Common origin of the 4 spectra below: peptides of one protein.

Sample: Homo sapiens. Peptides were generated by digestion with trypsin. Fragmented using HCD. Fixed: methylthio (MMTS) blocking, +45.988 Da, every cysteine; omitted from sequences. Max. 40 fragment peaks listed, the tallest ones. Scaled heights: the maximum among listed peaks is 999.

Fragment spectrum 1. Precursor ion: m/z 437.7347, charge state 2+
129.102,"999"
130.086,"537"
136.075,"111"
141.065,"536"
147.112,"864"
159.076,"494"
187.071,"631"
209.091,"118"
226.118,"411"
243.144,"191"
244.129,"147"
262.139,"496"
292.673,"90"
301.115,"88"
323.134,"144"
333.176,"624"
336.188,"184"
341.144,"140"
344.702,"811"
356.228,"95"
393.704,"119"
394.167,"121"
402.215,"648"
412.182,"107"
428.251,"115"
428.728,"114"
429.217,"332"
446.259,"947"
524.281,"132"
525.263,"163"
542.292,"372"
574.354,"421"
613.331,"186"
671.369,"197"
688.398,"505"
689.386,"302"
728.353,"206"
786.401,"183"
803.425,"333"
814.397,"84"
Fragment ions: {"129.102": "y1-H2O+", "130.086": "y1-NH3+", "147.112": "y1+", "159.076": "a2+", "187.071": "b2+", "243.144": "int NK", "244.129": "y2-H2O+", "262.139": "y2+", "301.115": "b3+", "333.176": "y3+", "336.188": "y6-NH3++", "344.702": "y6++", "356.228": "int NKL", "393.704": "y7-NH3++", "402.215": "y7++", "412.182": "b4-NH3+", "428.251": "y4-H2O+", "428.728": "precursor-H2O++", "446.259": "y4+", "524.281": "b5-H2O+", "525.263": "b5-NH3+", "542.292": "b5+", "574.354": "y5+", "613.331": "b6+", "671.369": "y6-NH3+", "688.398": "y6+", "728.353": "b7+", "786.401": "y7-NH3+", "803.425": "y7+"}
Sequence: ADNKLADK
Chance of being right: 99%

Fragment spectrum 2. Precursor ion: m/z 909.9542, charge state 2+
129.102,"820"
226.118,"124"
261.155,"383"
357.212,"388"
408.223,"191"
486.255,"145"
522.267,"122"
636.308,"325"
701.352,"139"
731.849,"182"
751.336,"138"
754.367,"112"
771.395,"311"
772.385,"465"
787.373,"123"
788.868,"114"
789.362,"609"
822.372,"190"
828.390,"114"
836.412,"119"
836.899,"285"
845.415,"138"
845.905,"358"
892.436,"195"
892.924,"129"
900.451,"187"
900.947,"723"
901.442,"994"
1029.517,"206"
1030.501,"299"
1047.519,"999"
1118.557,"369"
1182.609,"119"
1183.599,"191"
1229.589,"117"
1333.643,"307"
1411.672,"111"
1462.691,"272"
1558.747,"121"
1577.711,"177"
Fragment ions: {"129.102": "y1-H2O+", "261.155": "y2+", "357.212": "b3+", "408.223": "y3+", "486.255": "b4+", "522.267": "y4+", "636.308": "y5+", "731.849": "y13++", "751.336": "y6+", "754.367": "b7-H2O+", "772.385": "b7+", "789.362": "y14++", "822.372": "y7+", "828.390": "b15-NH3++", "836.899": "b15++", "845.905": "y15++", "900.947": "precursor-H2O++", "901.442": "precursor-NH3++", "1029.517": "y9-H2O+", "1030.501": "y9-NH3+", "1047.519": "y9+", "1118.557": "y10+", "1183.599": "b11+", "1229.589": "y11-NH3+", "1333.643": "y12+", "1411.672": "b13+", "1462.691": "y13+", "1558.747": "b14+", "1577.711": "y14+"}
Sequence: KLN(deam)ESQAPKADNNFNK
Chance of being right: 99%

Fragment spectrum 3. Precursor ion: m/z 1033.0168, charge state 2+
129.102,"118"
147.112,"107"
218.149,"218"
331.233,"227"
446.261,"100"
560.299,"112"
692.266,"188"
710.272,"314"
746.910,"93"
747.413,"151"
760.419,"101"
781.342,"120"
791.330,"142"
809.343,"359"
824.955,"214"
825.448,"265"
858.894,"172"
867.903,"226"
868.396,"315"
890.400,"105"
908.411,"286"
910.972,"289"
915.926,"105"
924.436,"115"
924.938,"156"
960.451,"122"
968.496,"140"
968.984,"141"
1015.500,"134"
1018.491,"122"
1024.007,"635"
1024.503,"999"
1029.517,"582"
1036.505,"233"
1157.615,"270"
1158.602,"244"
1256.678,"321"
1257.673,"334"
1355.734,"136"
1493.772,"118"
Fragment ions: {"129.102": "y1-H2O+", "147.112": "y1+", "218.149": "y2+", "331.233": "y3+", "446.261": "y4+", "560.299": "y5+", "692.266": "b7-H2O+", "710.272": "b7+", "746.910": "y14++", "747.413": "y14++ isotope", "760.419": "y7+", "781.342": "a8+", "791.330": "b8-H2O+", "809.343": "b8+", "824.955": "y16++", "858.894": "b17-H2O++", "867.903": "b17++", "890.400": "b9-H2O+", "908.411": "b9+", "910.972": "y18++", "915.926": "b18-NH3++", "924.436": "b18++", "924.938": "b18++ isotope", "968.496": "y19++", "1018.491": "b10-H2O+", "1024.007": "precursor-H2O++", "1024.503": "precursor-NH3++", "1029.517": "y10+", "1036.505": "b10+", "1157.615": "y11+", "1256.678": "y12+", "1257.673": "y12+ isotope", "1355.734": "y13+"}
Sequence: EDGN(deam)GVHVVKPGDTVNDIAK
Chance of being right: 95%

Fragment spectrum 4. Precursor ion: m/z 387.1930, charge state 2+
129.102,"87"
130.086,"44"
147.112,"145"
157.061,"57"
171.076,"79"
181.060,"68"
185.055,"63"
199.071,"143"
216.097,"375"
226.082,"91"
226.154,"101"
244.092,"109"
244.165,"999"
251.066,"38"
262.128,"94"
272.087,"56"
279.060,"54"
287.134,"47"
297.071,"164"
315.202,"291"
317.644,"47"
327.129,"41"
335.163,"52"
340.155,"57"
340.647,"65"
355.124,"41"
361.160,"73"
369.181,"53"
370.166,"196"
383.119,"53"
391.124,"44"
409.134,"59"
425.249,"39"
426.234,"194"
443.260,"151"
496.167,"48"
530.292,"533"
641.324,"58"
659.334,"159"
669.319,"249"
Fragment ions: {"129.102": "y1-H2O+", "130.086": "y1-NH3+", "147.112": "y1+", "216.097": "a2+", "226.082": "b2-H2O+", "226.154": "y2-H2O+", "244.092": "b2+", "244.165": "y2+", "287.134": "int SQA", "315.202": "y3+", "425.249": "y4-H2O+", "426.234": "y4-NH3+", "443.260": "y4+", "530.292": "y5+", "641.324": "y6-H2O+", "659.334": "y6+"}
Sequence: NESQAPK
Chance of being right: 99%

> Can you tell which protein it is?
Immunoglobulin G-binding protein A (spa, P38507, Staphylococcus aureus).

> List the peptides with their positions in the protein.
KLNESQAPKADNNFNK (145-160), NESQAPK (147-153), EDGNGVHVVKPGDTVNDIAK (409-428), ADNKLADK (439-446).

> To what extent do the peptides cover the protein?
Of the 508 residues in the protein, the peptides cover 44, or 9%.